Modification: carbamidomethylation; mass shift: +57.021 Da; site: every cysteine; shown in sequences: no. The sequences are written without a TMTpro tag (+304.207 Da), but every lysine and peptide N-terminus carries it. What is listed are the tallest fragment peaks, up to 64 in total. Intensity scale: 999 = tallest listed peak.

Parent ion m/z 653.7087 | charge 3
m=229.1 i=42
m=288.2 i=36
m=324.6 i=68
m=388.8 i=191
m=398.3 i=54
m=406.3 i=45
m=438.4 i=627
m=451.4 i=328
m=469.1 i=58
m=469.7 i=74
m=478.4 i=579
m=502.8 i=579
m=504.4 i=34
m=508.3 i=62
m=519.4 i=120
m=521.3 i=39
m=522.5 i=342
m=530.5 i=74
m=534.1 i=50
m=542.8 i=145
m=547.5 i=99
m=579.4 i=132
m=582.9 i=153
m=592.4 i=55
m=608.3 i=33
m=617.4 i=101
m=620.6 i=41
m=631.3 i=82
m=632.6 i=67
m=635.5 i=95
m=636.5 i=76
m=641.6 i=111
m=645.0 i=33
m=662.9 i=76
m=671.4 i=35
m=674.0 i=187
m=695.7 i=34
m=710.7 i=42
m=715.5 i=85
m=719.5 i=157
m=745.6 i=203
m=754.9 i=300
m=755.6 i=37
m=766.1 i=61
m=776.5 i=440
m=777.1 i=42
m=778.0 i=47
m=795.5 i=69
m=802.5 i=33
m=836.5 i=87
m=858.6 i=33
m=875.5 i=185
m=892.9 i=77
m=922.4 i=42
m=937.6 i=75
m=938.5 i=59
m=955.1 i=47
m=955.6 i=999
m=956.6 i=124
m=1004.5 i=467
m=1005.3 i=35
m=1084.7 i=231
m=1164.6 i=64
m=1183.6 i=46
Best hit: TLEQVEPLNTEILR (0.99)
Molecular formula: C80[13C]7H148N20[15N]2O28
Calculated monoisotopic mass: 1958.1009 Da
Precursor mass error: +1.7 ppm
Organism: Mus musculus
Measured neutral mass: 1958.104 Da
Fragment ions:
288.2 → y2
530.5 → y4
631.3 → y5
745.6 → y6
955.6 → y8
478.4 → y8²⁺
1084.7 → y9
1183.6 → y10
592.4 → y10²⁺
406.3 → b1
519.4 → b2
776.5 → b4
388.8 → b4²⁺
875.5 → b5
438.4 → b5²⁺
1004.5 → b6
502.8 → b6²⁺
715.5 → b10²⁺
836.5 → b12²⁺
937.6 → y8-H2O
956.6 → y8 13C

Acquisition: Source organism: Mus musculus. Sample details: material: retina; mixed conditions: nine mouse strains at 4, 12 and 18 months, both sexes, plus pooled carrier channel. Proteins were digested with trypsin. Run on Orbitrap Eclipse, fragmented with CID. Fragments were measured at unit resolution, so match them within 0.5 m/z.